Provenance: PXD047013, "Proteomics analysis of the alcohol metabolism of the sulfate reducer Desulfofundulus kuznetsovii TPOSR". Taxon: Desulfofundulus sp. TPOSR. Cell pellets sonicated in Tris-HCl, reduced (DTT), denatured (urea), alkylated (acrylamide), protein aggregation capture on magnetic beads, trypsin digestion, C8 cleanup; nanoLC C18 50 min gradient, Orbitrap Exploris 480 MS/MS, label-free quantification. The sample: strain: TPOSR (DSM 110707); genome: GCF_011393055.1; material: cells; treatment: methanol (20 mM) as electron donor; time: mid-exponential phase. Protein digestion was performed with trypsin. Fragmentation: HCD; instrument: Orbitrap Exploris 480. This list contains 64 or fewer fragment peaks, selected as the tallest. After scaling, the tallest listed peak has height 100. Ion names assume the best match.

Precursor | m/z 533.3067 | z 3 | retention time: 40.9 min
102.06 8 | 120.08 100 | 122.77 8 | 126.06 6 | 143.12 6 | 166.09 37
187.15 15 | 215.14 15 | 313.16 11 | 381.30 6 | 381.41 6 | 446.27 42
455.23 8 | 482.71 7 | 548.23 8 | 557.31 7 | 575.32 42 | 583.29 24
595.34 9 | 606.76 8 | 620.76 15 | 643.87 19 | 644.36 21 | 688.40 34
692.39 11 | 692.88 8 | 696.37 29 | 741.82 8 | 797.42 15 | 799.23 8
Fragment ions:
575.32  y5+
446.27  y4+
688.40  y6+
583.29  int. PPPYAG
644.36  y12++ isotope
643.87  y12++
797.42  b8+
215.14  b2+
187.15  a2+
692.39  y13++
595.34  y11++
102.06  immonium E
455.23  int. PPPY
557.31  y5-H2O+
Candidate peptides:
  ITPPPYAGILEGITR: confident, 99%
Molecular formula: C74H120N18O21
Monoisotopic mass: 1596.8875 Da
Matched intensity: 50%
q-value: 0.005
Protein: Branched-chain-amino-acid aminotransferase (ilvE, A0A1M6E5K7)
Location: 199-213
Precursor neutral mass: 1596.898 Da
Specificity: one end was not made by the enzyme